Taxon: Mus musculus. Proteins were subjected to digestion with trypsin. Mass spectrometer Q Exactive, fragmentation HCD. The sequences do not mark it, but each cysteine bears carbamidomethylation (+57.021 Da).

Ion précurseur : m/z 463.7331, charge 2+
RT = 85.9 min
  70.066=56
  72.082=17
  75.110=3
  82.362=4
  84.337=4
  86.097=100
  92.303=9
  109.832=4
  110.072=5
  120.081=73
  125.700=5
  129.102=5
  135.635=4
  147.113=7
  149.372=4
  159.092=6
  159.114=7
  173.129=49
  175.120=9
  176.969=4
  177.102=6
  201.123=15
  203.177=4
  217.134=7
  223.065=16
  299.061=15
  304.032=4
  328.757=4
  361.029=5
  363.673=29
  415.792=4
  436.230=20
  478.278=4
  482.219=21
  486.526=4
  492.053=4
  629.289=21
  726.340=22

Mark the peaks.
- 175.120: y1
- 482.219: y3
- 629.289: y4
- 726.340: y5
- 363.673: y5++
- 201.123: b2
- 173.129: a2
- 70.066: P immonium
- 86.097: L/I immonium
- 120.081: F immonium

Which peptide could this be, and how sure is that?
* SLPFFCR 95%

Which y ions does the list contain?
y1, y3, y4 and y5.

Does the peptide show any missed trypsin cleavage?
The peptide contains none.

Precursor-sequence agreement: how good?
The computed m/z is 463.7313; the error is therefore +3.9 ppm.

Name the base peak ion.
The peak at m/z 86.097 comes from L/I immonium, that is, the immonium ion of leucine or isoleucine.